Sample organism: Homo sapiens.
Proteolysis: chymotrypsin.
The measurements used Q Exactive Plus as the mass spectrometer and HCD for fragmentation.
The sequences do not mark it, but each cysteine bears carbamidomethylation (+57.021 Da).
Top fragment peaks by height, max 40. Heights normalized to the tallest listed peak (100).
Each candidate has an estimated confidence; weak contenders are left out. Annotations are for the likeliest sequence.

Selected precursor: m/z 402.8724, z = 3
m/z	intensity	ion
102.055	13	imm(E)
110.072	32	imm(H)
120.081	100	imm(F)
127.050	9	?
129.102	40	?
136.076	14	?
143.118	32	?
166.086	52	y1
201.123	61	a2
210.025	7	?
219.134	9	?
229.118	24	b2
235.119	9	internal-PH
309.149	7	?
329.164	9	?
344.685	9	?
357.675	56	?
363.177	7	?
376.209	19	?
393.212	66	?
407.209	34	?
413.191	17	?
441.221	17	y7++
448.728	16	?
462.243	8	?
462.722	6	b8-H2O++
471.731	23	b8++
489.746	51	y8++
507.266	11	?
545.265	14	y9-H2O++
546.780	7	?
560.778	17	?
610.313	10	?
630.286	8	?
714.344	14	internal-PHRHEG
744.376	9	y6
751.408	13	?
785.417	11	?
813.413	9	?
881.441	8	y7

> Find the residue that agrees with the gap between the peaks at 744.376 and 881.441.
The match is histidine (H): gap 137.065, residue mass 137.059.

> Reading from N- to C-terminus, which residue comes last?
Residue: phenylalanine (F).

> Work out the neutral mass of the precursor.
The value is 1205.595 Da, the product of (m/z − 1.00728) and 3.

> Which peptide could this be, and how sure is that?
1) VEPHRHEGVF, probability 98%